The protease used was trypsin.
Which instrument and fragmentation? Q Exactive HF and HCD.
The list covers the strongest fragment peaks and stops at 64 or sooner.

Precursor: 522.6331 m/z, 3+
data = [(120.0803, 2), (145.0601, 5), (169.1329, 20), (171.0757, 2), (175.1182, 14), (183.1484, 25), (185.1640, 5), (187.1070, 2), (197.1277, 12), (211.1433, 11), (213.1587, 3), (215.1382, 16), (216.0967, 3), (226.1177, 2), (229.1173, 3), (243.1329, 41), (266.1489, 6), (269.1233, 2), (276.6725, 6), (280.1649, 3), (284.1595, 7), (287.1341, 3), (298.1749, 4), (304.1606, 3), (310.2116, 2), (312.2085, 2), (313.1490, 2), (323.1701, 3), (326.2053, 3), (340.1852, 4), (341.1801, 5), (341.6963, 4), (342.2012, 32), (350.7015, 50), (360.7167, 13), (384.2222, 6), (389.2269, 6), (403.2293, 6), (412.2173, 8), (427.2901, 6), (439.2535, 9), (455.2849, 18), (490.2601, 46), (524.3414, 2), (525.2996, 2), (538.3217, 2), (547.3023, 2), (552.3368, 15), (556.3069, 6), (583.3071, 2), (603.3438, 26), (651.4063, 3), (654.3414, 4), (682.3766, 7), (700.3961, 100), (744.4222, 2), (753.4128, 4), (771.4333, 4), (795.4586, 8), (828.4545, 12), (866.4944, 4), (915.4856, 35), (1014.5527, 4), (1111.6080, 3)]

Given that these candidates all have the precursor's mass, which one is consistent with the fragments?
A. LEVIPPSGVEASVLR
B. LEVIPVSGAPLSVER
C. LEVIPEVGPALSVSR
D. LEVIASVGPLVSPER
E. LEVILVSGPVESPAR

It's B: LEVIPVSGAPLSVER. Series b and y, matched ions: 8 for A, 20 for B, 8 for C, 10 for D and 6 for E.

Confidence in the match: almost certain
Peaks accounted for: 145.0601 -> int. SG; 169.1329 -> int. PV-CO; 175.1182 -> y(1); 183.1484 -> int. IP-CO; 185.1640 -> int. VI-CO; 187.1070 -> int. VS; 197.1277 -> int. PV; 211.1433 -> int. IP; 213.1587 -> int. VI; 215.1382 -> a(2); 216.0967 -> int. SGA; 226.1177 -> int. GAP; 229.1173 -> int. EV; 243.1329 -> b(2); 266.1489 -> int. PVS-H2O; 280.1649 -> int. PLS-H2O; 284.1595 -> int. PVS; 287.1341 -> y(2)-NH3; 298.1749 -> int. PLS; 304.1606 -> y(2); 310.2116 -> int. VIP; 313.1490 -> int. SGAP; 341.1801 -> int. PVSG; 341.6963 -> y(6)-H2O++; 342.2012 -> b(3); 350.7015 -> y(6)++; 403.2293 -> y(3); 412.2173 -> int. PVSGA; 427.2901 -> a(4); 439.2535 -> int. EVIP; 455.2849 -> b(4); 490.2601 -> y(4); 524.3414 -> a(5); 547.3023 -> y(11)-H2O++; 552.3368 -> b(5); 556.3069 -> y(11)++; 603.3438 -> y(5); 651.4063 -> b(6); 700.3961 -> y(6); 771.4333 -> y(7); 795.4586 -> b(8); 828.4545 -> y(8); 866.4944 -> b(9); 915.4856 -> y(9); 1014.5527 -> y(10); 1111.6080 -> y(11)